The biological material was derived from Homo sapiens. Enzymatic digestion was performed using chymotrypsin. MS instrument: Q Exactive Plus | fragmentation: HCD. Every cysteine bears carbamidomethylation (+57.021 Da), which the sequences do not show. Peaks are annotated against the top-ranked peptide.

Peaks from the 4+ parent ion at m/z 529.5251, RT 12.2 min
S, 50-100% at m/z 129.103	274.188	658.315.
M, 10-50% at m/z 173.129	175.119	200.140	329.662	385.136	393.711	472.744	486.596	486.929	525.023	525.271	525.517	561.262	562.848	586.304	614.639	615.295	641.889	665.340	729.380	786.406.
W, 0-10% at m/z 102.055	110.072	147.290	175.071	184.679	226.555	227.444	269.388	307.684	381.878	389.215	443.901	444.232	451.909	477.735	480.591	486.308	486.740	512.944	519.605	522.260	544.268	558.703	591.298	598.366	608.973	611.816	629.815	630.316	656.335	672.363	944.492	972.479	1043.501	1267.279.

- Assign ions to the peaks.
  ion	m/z
imm. E	102.055
a2	173.129
y1	175.119
int AK	200.140
y2	274.188
b5^2	307.684
y6^2	329.662
y11^3	381.878
int PGDD	385.136
y3	389.215
b7^2	393.711
b13^3	443.901
b13^3 M+1	444.232
y9^2	472.744
b9-18^2	477.735
b14^3	486.596
b9^2	486.740
b14^3 M+1	486.929
b10^2	522.260
prec-18^4	525.023
prec-17^4	525.271
prec-17^4 M+1	525.517
y16^3	544.268
y5	561.262
b11^2	586.304
b18^3	614.639
b12^2	629.815
b12^2 M+1	630.316
b13-18^2	656.335
y6	658.315
b13^2	665.340
b14^2	729.380
b7	786.406
y9	944.492
b9	972.479
b10	1043.501

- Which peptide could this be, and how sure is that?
  SIRKEGDGEAKSAKPGDDVR [99%]